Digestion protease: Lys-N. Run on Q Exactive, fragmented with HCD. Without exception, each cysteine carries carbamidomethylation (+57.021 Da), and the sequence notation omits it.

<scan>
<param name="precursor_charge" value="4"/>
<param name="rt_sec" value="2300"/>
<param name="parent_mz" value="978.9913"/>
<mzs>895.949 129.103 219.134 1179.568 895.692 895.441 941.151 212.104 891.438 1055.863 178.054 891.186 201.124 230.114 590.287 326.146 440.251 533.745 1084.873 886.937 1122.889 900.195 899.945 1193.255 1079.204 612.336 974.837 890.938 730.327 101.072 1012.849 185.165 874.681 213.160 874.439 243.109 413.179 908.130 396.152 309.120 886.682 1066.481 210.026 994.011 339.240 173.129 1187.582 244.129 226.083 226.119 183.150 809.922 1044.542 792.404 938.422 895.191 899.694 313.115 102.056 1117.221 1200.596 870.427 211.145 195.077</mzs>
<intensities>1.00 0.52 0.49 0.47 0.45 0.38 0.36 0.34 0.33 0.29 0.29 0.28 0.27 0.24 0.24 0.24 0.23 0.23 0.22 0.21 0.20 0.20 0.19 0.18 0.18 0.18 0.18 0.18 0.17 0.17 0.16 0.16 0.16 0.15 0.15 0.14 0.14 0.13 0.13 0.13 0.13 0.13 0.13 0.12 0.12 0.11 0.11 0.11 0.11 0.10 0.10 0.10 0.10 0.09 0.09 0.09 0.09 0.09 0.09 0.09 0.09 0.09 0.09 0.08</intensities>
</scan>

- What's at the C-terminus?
  Serine (S)

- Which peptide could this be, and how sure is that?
  KDLEEDHAQIPIKTGDPVVSYRETVTNESNQTVLS
Confidence in the match: 99%

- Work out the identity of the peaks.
  b16^2 895.949
y2 219.134
b10 1179.568
b25^3 941.151
int(QT-H2O) 212.104
b28^3 1055.863
y2-H2O 201.124
int(QT) 230.114
b10^2 590.287
b9^2 533.745
b29^3 1084.873
b30^3 1122.889
int(PIKTGD) 612.336
b26^3 974.837
b6 730.327
imm. Q 101.072
b27^3 1012.849
int(VL-CO) 185.165
int(VL) 213.160
b23^3 874.439
int(NQ) 243.109
b24^3 908.130
b9 1066.481
b18^2 994.011
int(PIK) 339.240
b2 244.129
b2-H2O 226.119
int(IP-CO) 183.150
b14^2 809.922
b8 938.422
imm. E 102.056
int(IP) 211.145

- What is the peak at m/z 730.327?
  At m/z 730.327 the ion is b6, which denotes the first 6 residues (KDLEED), charge 1+.

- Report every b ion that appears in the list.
  b2, b6, b8, b9, b10, b14, b16, b18, b23, b24, b25, b26, b27, b28, b29 and b30.

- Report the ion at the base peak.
  m/z: 895.949 | Ion: b16^2 | Description: the first 16 residues (KDLEEDHAQIPIKTGD), charge 2+